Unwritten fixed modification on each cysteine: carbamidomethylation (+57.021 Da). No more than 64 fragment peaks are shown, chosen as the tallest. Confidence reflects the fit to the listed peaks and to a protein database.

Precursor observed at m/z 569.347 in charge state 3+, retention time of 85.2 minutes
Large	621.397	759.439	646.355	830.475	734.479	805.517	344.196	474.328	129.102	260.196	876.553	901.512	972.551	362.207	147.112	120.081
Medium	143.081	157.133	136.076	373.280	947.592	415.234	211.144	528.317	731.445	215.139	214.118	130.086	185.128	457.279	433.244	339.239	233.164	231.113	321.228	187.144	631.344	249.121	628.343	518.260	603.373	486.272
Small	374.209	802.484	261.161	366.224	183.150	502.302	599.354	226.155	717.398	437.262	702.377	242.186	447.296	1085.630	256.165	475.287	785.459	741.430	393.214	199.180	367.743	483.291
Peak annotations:
147.11	y1 +K
260.20	y2 +L
373.28	y3 +I
187.14	y3 2+
474.33	y4 +T
621.40	y5 +F
734.48	y6 +L
367.74	y6 2+
805.52	y7 +A
876.55	y8 +A
947.59	y9 +A
226.16	b2 +KP
339.24	b3 +L
502.30	b4 +Y
646.36	b6 +SG
759.44	b7 +I
830.48	b8 +A
901.51	b9 +A
972.55	b10 +A
1085.63	b11 +L
129.10	y1-H2O
130.09	y1-NH3
242.19	y2-H2O
321.23	b3-H2O
628.34	b6-H2O
741.43	b7-H2O
731.45	a7
802.48	a8
143.08	AA internal
157.13	IA-CO internal
183.15	PL-CO internal
185.13	IA internal
211.14	PL internal
214.12	AAA internal
215.14	TI internal
231.11	FT-H2O internal
233.16	LF-CO internal
249.12	FT internal
256.17	IAA internal
261.16	LF internal
344.20	LFT-H2O internal
362.21	LFT internal
374.21	PLY internal
433.24	ALFT internal
518.26	PLYSG internal
631.34	PLYSGI internal
120.08	Imm-F
136.08	Imm-Y
Rank 1: KPLYSGIAAALFTILK (confident)
Modified residues: none
Bonds covered: 13 of 15
Source protein: Uncharacterized protein (DPMN_163179, A0A9D4ERL0)
Location: 125-140
Observed mass: 1705.019 Da

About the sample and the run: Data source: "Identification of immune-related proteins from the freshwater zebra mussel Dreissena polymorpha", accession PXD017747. Sample species: Dreissena polymorpha. Cleaved with trypsin. Acquisition instrument: Q Exactive HF.